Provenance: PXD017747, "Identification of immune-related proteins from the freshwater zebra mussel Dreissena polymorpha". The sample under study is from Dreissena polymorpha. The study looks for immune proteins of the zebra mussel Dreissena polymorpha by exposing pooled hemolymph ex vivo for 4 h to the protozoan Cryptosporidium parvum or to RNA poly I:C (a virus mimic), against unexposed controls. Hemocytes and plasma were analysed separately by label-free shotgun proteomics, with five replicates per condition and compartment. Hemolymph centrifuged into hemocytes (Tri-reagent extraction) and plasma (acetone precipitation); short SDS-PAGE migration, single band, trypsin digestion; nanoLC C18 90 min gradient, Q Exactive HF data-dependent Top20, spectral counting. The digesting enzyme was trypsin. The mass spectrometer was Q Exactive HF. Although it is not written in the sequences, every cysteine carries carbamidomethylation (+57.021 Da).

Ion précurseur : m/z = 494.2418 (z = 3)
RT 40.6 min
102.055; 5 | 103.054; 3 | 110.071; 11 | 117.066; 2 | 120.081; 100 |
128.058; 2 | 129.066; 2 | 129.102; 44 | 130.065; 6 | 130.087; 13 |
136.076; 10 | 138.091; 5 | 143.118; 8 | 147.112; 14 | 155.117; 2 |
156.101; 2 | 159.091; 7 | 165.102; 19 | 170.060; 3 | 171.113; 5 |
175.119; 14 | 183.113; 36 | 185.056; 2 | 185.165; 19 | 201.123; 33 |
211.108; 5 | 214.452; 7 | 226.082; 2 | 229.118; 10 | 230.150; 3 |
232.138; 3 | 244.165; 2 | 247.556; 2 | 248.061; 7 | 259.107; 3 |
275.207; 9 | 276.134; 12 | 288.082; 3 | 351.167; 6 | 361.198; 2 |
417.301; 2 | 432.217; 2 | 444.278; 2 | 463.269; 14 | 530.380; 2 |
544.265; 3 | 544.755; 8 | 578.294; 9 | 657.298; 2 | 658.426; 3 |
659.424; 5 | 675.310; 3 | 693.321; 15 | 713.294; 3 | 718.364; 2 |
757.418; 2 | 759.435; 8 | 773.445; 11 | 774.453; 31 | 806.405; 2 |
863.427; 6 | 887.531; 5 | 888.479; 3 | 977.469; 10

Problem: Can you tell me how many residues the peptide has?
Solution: 13 residues in total.

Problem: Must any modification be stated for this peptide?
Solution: No.

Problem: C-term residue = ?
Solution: Lysine (K)

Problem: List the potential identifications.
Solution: EVFQNGLDDGMKK (confidence 99%)

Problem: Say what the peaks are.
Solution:
* 147.112 = y1
* 275.207 = y2
* 463.269 = y4
* 232.138 = y4 2+
* 578.294 = y5
* 693.321 = y6
* 806.405 = y7
* 863.427 = y8
* 432.217 = y8 2+
* 977.469 = y9
* 229.118 = b2
* 675.310 = b6
* 129.102 = y1-H2O
* 130.087 = y1-NH3
* 544.265 = y10-H2O 2+
* 544.755 = y10-NH3 2+
* 211.108 = b2-H2O
* 657.298 = b6-H2O
* 102.055 = a1
* 201.123 = a2
* 143.118 = int. GL-CO
* 171.113 = int. GL
* 276.134 = int. FQ
* 288.082 = int. DDG
* 120.081 = imm. F

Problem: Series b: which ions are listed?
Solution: b2 and b6.

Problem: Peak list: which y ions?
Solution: y1, y2, y4, y5, y6, y7, y8 and y9.